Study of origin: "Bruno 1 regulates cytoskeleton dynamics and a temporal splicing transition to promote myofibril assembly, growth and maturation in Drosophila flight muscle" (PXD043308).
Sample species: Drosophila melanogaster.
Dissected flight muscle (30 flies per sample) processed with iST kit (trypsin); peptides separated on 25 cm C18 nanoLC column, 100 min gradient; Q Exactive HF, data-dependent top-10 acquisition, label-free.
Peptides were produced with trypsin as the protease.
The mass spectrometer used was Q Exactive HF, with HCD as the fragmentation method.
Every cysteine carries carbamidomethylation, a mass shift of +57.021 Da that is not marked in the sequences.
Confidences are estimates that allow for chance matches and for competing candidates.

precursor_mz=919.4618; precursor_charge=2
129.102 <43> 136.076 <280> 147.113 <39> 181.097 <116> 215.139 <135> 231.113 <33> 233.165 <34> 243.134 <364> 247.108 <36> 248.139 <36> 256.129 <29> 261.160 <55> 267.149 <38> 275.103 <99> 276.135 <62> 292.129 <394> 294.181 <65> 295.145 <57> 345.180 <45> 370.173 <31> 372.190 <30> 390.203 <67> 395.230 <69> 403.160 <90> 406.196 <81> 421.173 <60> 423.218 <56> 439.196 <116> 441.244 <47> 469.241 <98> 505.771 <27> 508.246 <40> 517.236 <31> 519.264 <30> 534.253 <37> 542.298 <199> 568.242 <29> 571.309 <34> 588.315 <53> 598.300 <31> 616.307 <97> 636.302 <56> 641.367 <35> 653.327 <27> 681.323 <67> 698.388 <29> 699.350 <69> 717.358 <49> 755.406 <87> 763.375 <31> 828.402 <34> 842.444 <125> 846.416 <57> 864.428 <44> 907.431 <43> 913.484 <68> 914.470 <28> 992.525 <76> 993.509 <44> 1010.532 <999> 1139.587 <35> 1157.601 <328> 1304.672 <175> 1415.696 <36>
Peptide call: LEYQFFPASGGVFTFK
ID confidence: near certain
Calculated mass: 1836.9087 Da | Precursor mass error: +0.2 ppm | Matched intensity: 79% | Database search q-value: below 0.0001 | Neutral mass: 1836.909 Da | Order not shown by the fragments: L1-E2
Ion assignments: 129.10 y1-H2O, 136.08 imm Y, 147.11 y1, 215.14 a2, 243.13 b2, 248.14 internal-QF-CO, 256.13 internal-PAS, 267.15 internal-FF-CO, 276.14 internal-QF, 292.13 internal-YQ, 294.18 y2, 295.15 internal-FF, 370.17 internal-PASGG, 395.23 y3, 403.16 internal-EYQ-H2O, 406.20 b3, 421.17 internal-EYQ, 439.20 internal-YQF, 469.24 internal-PASGGV, 505.77 y10++, 517.24 b4-NH3, 534.25 b4, 542.30 y4, 568.24 internal-EYQF, 641.37 y5, 653.33 a5, 681.32 b5, 698.39 y6, 755.41 y7, 828.40 b6, 842.44 y8, 907.43 b7-H2O, 913.48 y9, 992.53 y10-H2O, 993.51 y10-NH3, 1010.53 y10, 1139.59 y11-H2O, 1157.60 y11, 1304.67 y12, 1415.70 y13-NH3